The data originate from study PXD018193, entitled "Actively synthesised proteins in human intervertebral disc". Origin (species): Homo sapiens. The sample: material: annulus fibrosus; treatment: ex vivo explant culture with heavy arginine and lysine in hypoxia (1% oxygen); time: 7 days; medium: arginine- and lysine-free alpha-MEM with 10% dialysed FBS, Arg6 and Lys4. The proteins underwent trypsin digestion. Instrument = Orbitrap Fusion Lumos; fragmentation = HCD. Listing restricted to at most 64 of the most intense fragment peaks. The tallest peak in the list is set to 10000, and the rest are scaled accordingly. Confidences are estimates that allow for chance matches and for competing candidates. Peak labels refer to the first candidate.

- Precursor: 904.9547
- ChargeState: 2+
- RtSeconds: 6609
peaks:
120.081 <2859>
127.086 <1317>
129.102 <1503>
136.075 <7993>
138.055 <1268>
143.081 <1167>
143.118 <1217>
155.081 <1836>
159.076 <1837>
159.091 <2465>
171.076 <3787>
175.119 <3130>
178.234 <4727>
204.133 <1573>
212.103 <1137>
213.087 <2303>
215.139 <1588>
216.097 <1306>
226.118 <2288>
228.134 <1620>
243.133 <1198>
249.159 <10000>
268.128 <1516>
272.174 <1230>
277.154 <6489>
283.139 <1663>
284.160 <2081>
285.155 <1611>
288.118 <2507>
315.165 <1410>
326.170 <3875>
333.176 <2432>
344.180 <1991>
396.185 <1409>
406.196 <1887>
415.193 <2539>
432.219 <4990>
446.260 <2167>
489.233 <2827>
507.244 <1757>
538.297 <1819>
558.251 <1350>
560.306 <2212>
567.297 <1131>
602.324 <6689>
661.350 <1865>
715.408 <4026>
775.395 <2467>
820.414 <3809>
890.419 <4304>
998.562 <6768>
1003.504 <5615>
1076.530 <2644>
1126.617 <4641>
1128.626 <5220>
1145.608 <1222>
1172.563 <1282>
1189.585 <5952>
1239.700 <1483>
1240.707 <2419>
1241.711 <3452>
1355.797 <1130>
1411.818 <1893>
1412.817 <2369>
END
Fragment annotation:
a2: 249.159
imm Y: 136.075
b2: 277.154
y9: 1189.585
y8: 1003.504
y7: 890.419
internal LET-H2O: 326.170
b4-H2O: 489.233
y6: 775.395
imm W: 159.091
y2: 333.176
y4: 560.306
y3: 446.260
internal LET: 344.180
b3: 406.196
y5: 661.350
b4: 507.244
y1-H2O: 129.102
y2-H2O: 315.165
y9-NH3: 1172.563
Shortlist:
1) YLETLWLDNTNLE(cam)K (prob. 0.65)
2) YLETLWLDNTNLEK(cam) (prob. 0.05)
3) another sequence or form (prob. 0.30)
Neutral mass: 1807.895 Da